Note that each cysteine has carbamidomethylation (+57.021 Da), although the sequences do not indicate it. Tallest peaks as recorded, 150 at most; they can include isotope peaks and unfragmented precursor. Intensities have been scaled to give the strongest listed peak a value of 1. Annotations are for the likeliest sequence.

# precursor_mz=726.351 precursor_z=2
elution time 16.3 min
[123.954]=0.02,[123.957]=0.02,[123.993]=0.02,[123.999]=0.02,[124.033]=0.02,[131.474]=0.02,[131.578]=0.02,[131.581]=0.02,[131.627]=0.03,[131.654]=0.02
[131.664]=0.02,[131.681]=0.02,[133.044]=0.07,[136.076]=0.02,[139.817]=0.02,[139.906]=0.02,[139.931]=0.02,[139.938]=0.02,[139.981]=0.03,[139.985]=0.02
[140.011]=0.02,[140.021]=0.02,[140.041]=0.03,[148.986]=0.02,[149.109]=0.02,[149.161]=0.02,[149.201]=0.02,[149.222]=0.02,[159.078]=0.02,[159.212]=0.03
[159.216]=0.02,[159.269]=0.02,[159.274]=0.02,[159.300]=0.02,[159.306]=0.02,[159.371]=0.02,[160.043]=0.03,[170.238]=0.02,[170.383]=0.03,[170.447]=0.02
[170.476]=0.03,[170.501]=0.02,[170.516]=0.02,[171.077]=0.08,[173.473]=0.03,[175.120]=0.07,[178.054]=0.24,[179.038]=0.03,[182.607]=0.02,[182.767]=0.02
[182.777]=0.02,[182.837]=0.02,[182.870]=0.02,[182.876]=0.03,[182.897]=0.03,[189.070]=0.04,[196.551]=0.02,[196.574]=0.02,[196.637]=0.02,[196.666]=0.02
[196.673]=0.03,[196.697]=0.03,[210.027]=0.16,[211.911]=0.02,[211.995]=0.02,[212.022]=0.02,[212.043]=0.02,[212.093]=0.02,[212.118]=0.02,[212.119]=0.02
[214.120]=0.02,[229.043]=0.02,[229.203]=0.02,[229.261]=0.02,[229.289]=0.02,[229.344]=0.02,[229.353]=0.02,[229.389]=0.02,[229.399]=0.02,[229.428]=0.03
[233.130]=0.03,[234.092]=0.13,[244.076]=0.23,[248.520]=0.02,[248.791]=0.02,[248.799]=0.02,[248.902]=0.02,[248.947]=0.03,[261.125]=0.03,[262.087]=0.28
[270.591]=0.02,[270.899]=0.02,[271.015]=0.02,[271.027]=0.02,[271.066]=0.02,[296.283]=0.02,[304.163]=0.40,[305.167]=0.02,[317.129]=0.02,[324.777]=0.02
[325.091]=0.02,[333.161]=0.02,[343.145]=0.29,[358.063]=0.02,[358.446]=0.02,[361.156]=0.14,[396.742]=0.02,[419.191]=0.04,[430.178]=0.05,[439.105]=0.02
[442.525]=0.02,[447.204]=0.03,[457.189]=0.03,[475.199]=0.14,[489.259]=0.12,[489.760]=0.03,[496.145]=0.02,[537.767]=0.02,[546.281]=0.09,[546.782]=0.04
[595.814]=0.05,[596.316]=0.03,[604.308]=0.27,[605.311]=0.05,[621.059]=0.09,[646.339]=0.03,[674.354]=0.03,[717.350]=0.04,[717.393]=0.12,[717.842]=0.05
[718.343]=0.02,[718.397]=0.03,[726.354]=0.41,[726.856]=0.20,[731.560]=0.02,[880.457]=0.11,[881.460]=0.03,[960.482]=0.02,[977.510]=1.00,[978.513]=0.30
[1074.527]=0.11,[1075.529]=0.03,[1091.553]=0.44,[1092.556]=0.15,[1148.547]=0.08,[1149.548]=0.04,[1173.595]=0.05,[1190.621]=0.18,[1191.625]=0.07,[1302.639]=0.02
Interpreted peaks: 175.120 y1+ | 304.163 y2+ | 419.191 y3+ | 604.308 y5+ | 717.393 y6+ | 880.457 y7+ | 977.510 y8+ | 489.259 y8++ | 1091.553 y9+ | 546.281 y9++ | 1190.621 y10+ | 595.814 y10++ | 646.339 y11++ | 262.087 b2+ | 361.156 b3+ | 475.199 b4+ | 1148.547 b10+ | 960.482 y8-NH3+ | 1074.527 y9-NH3+ | 537.767 y9-NH3++ | 1173.595 y10-NH3+ | 244.076 b2-H2O+ | 343.145 b3-H2O+ | 457.189 b4-H2O+ | 133.044 a1+ | 234.092 a2+ | 333.161 a3+ | 447.204 a4+ | 717.350 parent-H2O++ | 717.842 parent-NH3++ | 726.354 parent++ | 214.120 int. VN | 233.130 int. PY-CO | 261.125 int. PY | 674.354 int. PYIGKD | 136.076 imm Y | 305.167 y2+ 13C | 489.760 y8++ 13C | 546.782 y9++ 13C | 596.316 y10++ 13C | 605.311 y5+ 13C | 718.343 parent-NH3++ 13C | 718.397 y6+ 13C | 726.856 parent++ 13C | 881.460 y7+ 13C | 978.513 y8+ 13C | 1075.529 y9-NH3+ 13C | 1092.556 y9+ 13C | 1149.548 b10+ 13C | 1191.625 y10+ 13C
Proposed sequence: CTVNPYIGKDER
Confidence in the match: 99%
Modified residues: only the fixed ones
Elemental formula: C61H98N18O21S
Calculated monoisotopic mass: 1450.6875 Da
Matched intensity: 70%
Cleavages seen: 10 of 11
Peptide ends: one end was not made by the enzyme
Residues whose order the peaks leave open: G8-K9

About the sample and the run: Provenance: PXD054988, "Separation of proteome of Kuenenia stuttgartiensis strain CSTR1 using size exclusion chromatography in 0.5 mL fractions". The specimen is from Candidatus Kuenenia stuttgartensis. Proteolysis was carried out with trypsin. MS/MS on Orbitrap Fusion, fragmentation by HCD.